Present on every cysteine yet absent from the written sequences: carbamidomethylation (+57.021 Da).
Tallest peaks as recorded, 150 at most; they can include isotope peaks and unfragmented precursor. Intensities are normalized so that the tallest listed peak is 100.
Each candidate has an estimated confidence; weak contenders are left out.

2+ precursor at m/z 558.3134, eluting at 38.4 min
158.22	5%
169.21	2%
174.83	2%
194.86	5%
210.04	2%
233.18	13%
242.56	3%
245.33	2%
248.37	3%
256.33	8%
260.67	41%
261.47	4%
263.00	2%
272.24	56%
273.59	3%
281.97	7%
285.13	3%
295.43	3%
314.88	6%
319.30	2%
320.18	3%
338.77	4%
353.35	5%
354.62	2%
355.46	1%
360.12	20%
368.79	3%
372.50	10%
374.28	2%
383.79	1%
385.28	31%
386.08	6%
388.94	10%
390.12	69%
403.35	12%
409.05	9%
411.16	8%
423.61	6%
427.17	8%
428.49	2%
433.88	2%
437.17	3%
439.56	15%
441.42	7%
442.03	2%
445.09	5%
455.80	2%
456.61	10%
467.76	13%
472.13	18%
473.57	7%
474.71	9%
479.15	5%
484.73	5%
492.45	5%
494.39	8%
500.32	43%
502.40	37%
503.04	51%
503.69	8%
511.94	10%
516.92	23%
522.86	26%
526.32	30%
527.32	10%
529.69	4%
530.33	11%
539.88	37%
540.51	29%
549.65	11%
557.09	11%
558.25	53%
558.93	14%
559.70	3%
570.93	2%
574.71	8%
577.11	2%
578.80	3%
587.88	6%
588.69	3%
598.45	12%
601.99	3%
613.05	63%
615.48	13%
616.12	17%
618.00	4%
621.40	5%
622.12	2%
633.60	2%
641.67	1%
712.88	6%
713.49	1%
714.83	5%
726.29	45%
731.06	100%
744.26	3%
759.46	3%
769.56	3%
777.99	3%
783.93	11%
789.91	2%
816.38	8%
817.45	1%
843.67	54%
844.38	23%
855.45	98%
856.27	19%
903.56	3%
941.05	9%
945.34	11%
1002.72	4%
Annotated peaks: 272.24 [y2], 385.28 [y3], 500.32 [y4], 613.05 [y5], 726.29 [y6], 855.45 [y7], 390.12 [b3], 503.04 [b4], 616.12 [b5], 731.06 [b6], 844.38 [b7], 233.18 [a2], 386.08 [y3 13C], 856.27 [y7 13C]
Plausible peptides:
1) M[Oxidation]LEILDIPR	0.99
PTMs: oxidation on M1
Matched intensity: 43%
Bonds covered: 6 of 8
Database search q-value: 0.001
Neutral mass: 1114.612 Da

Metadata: Protein digestion was performed with trypsin. Acquisition details: instrument LTQ Orbitrap, fragmentation CID. The fragment scans are low resolution (about ±0.5 m/z).